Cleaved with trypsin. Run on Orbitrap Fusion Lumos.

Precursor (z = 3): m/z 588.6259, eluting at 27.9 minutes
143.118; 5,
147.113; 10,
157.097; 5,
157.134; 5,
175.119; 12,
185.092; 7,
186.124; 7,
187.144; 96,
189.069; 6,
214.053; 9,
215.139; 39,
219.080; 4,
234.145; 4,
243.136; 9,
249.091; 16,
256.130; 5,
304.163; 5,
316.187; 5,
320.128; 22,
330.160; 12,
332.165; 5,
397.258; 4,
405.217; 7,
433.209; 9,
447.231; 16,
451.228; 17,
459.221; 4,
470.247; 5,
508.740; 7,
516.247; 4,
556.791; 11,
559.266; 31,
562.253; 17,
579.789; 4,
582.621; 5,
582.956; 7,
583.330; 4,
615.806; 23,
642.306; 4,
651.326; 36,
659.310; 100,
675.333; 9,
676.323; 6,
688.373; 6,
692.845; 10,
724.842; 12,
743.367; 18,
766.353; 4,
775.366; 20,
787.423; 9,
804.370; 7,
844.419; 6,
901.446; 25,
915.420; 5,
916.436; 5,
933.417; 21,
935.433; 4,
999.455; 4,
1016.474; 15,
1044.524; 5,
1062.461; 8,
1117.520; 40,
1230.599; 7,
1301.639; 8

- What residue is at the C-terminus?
  Arginine, written R.

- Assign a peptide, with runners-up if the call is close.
  TLTM(+15.99)AITDGGKPDNTGR
Confidence: 99%
Lower-ranked matches: none

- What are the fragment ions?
  659.310  y6+
187.144  a2+
1117.520  y11+
215.139  b2+
651.326  y13++
559.266  y11++
901.446  y9+
615.806  y12++
320.128  int(TM(+15.99)A)
775.366  y15++
743.367  y15-CH4SO++
562.253  y5+
451.228  y9++
447.231  y4+
249.091  int(TM(+15.99))
1016.474  y10+
724.842  y14++
175.119  y1+
330.160  y6++
692.845  y14-CH4SO++
433.209  int(LTM(+15.99)A)
1301.639  y13+
508.740  y10++
582.956  precursor-H2O+++ isotope
1230.599  y12+
186.124  int(GK)
844.419  y8+
582.621  precursor-H2O+++
316.187  b3+
332.165  int(M(+15.99)AI)
516.247  b5-H2O+
219.080  int(M(+15.99)A)
999.455  y10-NH3+

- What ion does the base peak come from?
  The ion y6+ accounts for m/z 659.310: the last 6 residues (PDNTGR), charge 1+.